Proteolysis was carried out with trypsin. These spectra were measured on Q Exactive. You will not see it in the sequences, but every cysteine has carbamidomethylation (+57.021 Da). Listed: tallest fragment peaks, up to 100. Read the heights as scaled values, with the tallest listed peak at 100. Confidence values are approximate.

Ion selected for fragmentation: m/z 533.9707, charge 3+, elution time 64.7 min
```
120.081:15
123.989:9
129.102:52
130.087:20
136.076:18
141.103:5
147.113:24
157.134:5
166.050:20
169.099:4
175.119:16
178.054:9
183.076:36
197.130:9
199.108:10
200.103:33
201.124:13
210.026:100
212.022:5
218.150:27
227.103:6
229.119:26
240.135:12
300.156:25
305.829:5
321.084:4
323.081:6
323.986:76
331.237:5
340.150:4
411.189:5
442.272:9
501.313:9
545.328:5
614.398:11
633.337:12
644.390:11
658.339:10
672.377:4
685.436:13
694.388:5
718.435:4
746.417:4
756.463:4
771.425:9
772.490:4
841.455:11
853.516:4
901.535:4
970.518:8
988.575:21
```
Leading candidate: AQLDAISEKVDVIAK
Chance of being right: 0.99
Modified residues: none
Elemental formula: C70H122N18O24
Theoretical neutral mass: 1598.8879 Da
Precursor mass error: +1.5 ppm
Matched intensity: 38%
Bonds covered: 9 of 14
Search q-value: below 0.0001
Observed mass: 1598.890 Da
Order not fixed by the main ion series: A1-Q2, L3-I6, D11-V12
Peak identities:
mz,ion
147.113,y(1) +K
218.150,y(2) +A
331.237,y(3) +I
545.328,y(5) +DV
644.390,y(6) +V
772.490,y(7) +K
901.535,y(8) +E
988.575,y(9) +S
200.103,b(2) +AQ
129.102,y(1)-H2O
130.087,y(1)-NH3
201.124,y(2)-NH3
442.272,y(8)-H2O++
183.076,b(2)-NH3
411.189,b(4)-NH3
300.156,internal-LDA